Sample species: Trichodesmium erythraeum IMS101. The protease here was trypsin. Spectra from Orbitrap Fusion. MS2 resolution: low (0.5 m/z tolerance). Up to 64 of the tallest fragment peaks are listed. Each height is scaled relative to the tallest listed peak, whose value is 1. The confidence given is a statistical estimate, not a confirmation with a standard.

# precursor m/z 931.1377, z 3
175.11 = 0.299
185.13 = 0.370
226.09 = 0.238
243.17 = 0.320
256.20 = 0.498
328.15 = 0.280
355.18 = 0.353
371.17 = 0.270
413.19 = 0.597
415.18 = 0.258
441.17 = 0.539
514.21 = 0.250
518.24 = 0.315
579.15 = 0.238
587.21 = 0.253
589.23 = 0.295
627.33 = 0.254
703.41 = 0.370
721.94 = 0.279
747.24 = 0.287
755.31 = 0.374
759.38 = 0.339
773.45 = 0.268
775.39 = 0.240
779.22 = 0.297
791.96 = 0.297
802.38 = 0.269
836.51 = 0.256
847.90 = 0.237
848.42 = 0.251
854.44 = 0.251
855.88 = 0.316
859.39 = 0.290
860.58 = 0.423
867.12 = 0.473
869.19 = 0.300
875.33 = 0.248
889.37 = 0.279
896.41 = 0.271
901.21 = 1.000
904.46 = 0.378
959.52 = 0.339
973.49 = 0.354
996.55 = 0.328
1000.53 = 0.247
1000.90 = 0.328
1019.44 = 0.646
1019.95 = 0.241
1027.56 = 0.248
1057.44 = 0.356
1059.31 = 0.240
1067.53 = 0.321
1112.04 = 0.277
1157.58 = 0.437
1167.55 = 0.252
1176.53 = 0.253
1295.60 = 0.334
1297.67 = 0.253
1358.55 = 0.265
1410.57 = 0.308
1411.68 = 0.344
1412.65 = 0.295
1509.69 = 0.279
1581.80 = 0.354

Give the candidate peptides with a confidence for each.
[Gln->pyro-Glu]-QTDLENATEIIAVDEVAHRPLMQSK
Confidence in the match: 0.99

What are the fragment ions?
185.13 → a2
328.15 → b3
441.17 → b4
589.23 → y5-NH3
703.41 → y6
755.31 → b7
847.90 → y15²⁺
859.39 → y7
860.58 → y23³⁺
889.37 → b17-H2O²⁺
904.46 → y16²⁺
996.55 → y8
1019.44 → y18²⁺
1067.53 → y9
1112.04 → y20²⁺
1167.55 → y21-NH3²⁺ or y21-H2O²⁺
1176.53 → y21²⁺
1295.60 → y11
1410.57 → y12
1509.69 → y13

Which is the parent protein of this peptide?
Protein tyrosine phosphatase (Tery_3848, Q10XY4), residues 80 to 104.

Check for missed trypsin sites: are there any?
No missed sites.

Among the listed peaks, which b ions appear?
b3, b4 and b7.

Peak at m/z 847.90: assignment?
That's y15²⁺ at m/z 847.90, in other words the last 15 residues (IAVDEVAHRPLMQSK), charge 2+.